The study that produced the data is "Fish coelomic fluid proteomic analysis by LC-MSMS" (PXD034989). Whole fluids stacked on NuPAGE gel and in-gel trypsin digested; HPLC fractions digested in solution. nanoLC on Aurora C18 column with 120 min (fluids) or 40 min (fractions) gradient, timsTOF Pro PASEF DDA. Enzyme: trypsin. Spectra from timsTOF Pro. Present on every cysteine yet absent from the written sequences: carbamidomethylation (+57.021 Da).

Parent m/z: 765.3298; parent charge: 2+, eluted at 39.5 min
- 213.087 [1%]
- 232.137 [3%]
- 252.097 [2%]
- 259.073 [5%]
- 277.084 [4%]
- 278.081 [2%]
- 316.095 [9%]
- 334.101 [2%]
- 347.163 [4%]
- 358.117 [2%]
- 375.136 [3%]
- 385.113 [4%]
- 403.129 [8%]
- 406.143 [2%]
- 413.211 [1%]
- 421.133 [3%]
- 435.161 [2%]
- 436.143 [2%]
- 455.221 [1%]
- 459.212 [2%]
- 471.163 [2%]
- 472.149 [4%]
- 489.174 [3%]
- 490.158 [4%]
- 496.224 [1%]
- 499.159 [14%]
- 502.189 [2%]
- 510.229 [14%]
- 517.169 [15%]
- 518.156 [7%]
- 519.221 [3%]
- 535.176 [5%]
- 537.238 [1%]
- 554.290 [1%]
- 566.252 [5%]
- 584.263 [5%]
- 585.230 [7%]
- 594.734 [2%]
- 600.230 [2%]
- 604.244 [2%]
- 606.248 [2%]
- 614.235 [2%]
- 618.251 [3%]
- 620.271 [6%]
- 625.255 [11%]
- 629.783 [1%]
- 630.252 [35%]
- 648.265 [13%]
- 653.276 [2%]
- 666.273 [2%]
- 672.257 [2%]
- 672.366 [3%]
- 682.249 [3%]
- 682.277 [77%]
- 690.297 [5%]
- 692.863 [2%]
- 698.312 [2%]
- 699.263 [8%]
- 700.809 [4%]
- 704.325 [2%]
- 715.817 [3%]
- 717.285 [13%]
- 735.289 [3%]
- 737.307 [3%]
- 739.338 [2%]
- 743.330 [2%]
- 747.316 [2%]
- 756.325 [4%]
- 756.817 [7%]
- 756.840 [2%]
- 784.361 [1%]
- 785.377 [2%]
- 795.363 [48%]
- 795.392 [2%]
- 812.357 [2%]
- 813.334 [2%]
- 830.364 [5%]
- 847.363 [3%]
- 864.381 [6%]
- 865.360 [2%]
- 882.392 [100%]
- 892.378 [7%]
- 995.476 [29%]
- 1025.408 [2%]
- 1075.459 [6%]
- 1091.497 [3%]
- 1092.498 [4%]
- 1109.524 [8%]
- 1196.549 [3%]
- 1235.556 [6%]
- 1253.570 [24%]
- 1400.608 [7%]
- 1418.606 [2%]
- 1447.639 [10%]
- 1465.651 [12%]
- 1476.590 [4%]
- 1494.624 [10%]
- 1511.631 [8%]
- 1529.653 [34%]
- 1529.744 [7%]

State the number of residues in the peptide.
Residue count: 14.

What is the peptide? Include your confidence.
EM(+15.99)GSNLSLGDYDGR
Assignment confidence: high
Not ruled out: none close

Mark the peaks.
232.137 → y2
347.163 → y3
510.229 → y4
625.255 → y5
682.277 → y6
795.363 → y7
882.392 → y8
995.476 → y9
1109.524 → y10
1196.549 → y11
1253.570 → y12
1400.608 → y13
700.809 → y13(2+)
277.084 → b2
334.101 → b3
421.133 → b4
535.176 → b5
648.265 → b6
735.289 → b7
864.381 → y8-18
865.360 → y8-17
1091.497 → y10-18
1092.498 → y10-17
1235.556 → y12-18
213.087 → b2-64
259.073 → b2-18
316.095 → b3-18
403.129 → b4-18
517.169 → b5-18
518.156 → b5-17
584.263 → b6-64
630.252 → b6-18
717.285 → b7-18
830.364 → b8-18
620.271 → a6
756.325 → prec-18(2+)
756.817 → prec-17(2+)
1529.653 → prec

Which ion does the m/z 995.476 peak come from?
m/z 995.476 = y9; the last 9 residues (LSLGDYDGR), charge 1+.

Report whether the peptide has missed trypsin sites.
None were missed.

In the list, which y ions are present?
y2, y3, y4, y5, y6, y7, y8, y9, y10, y11, y12 and y13.